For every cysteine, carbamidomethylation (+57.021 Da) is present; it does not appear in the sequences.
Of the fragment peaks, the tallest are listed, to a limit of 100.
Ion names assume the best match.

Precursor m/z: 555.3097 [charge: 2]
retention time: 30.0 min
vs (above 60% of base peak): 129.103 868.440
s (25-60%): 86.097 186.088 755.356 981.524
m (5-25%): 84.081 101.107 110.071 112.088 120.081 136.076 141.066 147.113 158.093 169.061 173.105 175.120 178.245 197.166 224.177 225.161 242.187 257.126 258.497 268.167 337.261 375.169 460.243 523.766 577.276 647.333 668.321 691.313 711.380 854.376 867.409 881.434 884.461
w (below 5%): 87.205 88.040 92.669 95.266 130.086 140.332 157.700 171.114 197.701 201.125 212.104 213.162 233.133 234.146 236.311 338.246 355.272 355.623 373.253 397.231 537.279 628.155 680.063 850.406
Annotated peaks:
- y1, 175.120
- y4, 537.279
- y5, 668.321
- y6, 755.356
- y7, 868.440
- y8, 981.524
- b2, 242.187
- b3, 355.272
- y1-17, 158.093
- b2-18, 224.177
- b2-17, 225.161
- b3-18, 337.261
- b3-17, 338.246
- a1, 101.107
- int(IS), 201.125
- Imm-K-17, 84.081
- Imm-L/I, 86.097
- Imm-R-17, 112.088
- Imm-F, 120.081
Assignment: KIISMTFNR - high
Elemental formula: C49H84N14O13S
Precursor error: -1.3 ppm
Bond coverage: 6 of 8
Residues whose order the peaks leave open: T6-N8

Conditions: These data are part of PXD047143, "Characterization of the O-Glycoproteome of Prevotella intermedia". The origin of the sample is Prevotella intermedia ATCC 25611 = DSM 20706. Conditions of this sample: strain: ATCC 25611. Protease used: trypsin. The mass spectrometer was Orbitrap Fusion Lumos.